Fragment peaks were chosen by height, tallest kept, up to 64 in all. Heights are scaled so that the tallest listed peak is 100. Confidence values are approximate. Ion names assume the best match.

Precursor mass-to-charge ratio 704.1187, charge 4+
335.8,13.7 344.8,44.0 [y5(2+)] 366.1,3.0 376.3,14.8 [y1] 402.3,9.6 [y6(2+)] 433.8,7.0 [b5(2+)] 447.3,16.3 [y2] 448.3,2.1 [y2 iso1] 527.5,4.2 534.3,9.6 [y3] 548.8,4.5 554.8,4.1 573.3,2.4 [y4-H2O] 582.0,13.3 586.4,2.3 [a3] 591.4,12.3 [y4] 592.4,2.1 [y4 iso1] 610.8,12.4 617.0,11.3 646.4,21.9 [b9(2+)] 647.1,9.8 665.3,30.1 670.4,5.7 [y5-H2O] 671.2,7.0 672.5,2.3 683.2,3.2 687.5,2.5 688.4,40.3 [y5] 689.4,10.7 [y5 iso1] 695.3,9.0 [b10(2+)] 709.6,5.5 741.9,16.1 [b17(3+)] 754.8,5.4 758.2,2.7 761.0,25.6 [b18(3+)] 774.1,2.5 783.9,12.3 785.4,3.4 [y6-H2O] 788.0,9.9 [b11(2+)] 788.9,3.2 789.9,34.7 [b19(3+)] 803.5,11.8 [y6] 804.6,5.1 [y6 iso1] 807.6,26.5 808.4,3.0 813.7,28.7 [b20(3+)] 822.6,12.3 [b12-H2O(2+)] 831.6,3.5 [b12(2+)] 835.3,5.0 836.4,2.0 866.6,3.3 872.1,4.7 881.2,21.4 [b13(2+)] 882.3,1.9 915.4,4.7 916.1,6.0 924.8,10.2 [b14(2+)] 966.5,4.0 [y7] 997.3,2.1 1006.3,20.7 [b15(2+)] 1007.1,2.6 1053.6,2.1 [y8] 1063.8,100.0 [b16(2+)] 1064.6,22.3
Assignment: [TMT6plex]-DIRHDPSLQPWSVSYDPGSAK[TMT6plex]
Confidence in the match: 99%
Molecular formula: C120[13C]8H195N31[15N]2O38
Matched intensity: 69%
Backbone bonds with an ion: 13 of 20
Protein: Carbonic anhydrase 3 (Ca3, P14141)
Residues: 37-57
Order not shown by the fragments: D1-D5, P6-Q9

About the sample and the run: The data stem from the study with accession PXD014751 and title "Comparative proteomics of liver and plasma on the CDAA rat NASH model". Taxon: Rattus norvegicus. The sample: strain: Han Wistar (RjHan:WI); time: 12 weeks on diet; diet: CDAA and CSAA animals mixed in one TMT plex. The proteins were cleaved with trypsin. Fragment spectra were generated by CID and measured on Orbitrap Fusion Lumos. Expect fragment mass errors of up to 0.5 m/z.